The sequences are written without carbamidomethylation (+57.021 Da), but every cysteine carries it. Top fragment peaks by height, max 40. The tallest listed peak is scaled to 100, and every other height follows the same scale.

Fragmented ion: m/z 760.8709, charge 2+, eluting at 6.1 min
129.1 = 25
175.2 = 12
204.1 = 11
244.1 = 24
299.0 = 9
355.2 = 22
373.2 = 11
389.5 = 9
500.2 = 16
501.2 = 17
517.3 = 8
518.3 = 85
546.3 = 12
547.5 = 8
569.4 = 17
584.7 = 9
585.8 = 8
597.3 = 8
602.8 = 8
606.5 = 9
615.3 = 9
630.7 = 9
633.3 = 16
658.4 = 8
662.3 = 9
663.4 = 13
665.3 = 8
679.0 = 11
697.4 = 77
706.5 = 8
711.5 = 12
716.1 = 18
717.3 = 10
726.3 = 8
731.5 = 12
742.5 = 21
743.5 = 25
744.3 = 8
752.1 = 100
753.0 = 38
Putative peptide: QRESSQ[Deamidated]EQSSVVR
ID confidence: unlikely, 25%
Alternatives: QRESSQEQ[Deamidated]SSVVR [unlikely, 10%]; something else [likely, 65%]
Marked peaks, assuming the first: y1 +R at 175.2 | y3 +VV at 373.2 | b4 at 501.2 | y3-H2O at 355.2 | y6-NH3 at 658.4 | prec-H2O²⁺ at 752.1

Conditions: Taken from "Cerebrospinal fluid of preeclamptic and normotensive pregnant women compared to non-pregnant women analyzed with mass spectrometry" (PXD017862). The sample derives from Homo sapiens. Sample details: material: cerebrospinal fluid; clinical group: non-pregnant. enzyme=trypsin. For these measurements the instrument was Orbitrap Fusion Lumos and fragmentation was done by HCD. The fragment scans are low resolution (about ±0.5 m/z).